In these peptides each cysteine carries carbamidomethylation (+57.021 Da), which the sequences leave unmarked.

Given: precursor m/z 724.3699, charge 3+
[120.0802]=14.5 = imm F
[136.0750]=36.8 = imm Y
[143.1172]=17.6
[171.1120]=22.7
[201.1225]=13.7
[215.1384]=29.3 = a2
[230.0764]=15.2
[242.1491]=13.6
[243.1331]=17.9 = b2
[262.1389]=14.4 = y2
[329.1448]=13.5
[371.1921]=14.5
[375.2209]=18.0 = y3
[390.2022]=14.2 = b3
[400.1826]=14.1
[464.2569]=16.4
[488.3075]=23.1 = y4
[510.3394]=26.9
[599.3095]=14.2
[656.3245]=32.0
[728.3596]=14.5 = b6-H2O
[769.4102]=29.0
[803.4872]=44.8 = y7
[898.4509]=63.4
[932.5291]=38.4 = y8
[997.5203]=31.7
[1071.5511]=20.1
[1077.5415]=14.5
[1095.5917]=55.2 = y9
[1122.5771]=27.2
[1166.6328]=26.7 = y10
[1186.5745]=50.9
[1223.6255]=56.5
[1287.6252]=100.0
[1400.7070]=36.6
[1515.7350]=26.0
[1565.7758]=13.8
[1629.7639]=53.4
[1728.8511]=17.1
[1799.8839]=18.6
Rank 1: EIFINECVAYETTLLLDK (confidence 0.99)
Elemental formula: C98H155N21O32S
Mass error: +0.5 ppm
Bonds covered: 9 of 17
Precursor neutral mass: 2170.088 Da
Residues whose order the peaks leave open: E1-I2, I4-V8, T12-L14, D17-K18
Likely also present: IQEVEGLEVVAVNDLTDDDM[Oxidation]LAHLLK (4+), giving 242.15 [b2], 371.19 [b3], 510.34 [y4], 656.32 [b6], 769.41 [b7], 898.45 [b8], 997.52 [b9], 1071.55 [y9], 1186.57 [y10], 1287.63 [y11], 1400.71 [y12], 1515.74 [y13], 1728.85 [y15], 1799.88 [y16]

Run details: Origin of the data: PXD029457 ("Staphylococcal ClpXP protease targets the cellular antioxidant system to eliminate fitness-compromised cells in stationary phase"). Species: Staphylococcus aureus. Peptides were generated by digestion with trypsin. The mass spectrometer used for acquisition was Orbitrap Fusion Lumos.